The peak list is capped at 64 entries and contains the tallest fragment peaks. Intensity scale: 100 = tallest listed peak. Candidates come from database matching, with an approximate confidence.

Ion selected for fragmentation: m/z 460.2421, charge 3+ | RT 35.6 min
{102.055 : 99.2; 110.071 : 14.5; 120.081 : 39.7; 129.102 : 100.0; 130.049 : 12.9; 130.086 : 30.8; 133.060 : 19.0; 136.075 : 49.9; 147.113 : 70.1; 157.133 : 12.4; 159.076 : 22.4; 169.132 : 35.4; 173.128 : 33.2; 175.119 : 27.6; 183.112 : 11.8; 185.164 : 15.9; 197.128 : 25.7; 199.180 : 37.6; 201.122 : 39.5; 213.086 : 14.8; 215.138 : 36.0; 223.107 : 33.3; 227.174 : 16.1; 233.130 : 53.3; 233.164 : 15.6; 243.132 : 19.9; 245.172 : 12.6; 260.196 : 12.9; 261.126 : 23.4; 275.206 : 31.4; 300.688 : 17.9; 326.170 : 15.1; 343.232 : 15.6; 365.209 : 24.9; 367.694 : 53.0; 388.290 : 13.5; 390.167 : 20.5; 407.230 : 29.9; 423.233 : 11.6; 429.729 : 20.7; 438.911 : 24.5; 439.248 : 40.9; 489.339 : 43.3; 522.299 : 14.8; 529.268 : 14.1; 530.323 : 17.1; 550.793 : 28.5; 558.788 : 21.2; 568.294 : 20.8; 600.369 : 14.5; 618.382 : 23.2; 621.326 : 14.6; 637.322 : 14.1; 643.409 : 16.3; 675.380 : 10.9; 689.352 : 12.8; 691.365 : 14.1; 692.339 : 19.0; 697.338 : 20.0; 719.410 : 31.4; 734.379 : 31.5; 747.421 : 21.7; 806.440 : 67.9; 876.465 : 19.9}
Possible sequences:
* M[Oxidation]LELEEETIKK	secure, 99%
Mods: oxidation on M1
Intensity explained: 45%
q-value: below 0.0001
Protein match: T-complex protein 1 subunit gamma (A0A7M6UMW5)
Location: 270-280
Species: Nasonia vitripennis
What each peak is: {"102.055": "imm(E)", "129.102": "y1-H2O", "130.086": "y1-NH3", "147.113": "y1", "197.128": "b2-CH4SO", "233.130": "a2", "245.172": "y4^2+", "261.126": "b2", "275.206": "y2", "300.688": "y5-H2O^2+", "326.170": "b3-CH4SO", "343.232": "int(TIK)", "365.209": "y6-H2O^2+", "388.290": "y3", "390.167": "b3", "429.729": "y7-H2O^2+", "438.911": "prec-CH4SO^3+", "489.339": "y4", "550.793": "y9-H2O^2+", "568.294": "b5-CH4SO", "600.369": "y5-H2O", "618.382": "y5", "697.338": "b6-CH4SO", "747.421": "y6", "876.465": "y7"}

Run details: Sample from Nasonia vitripennis. The protein sample was treated with trypsin for digestion. Acquired on Q Exactive HF.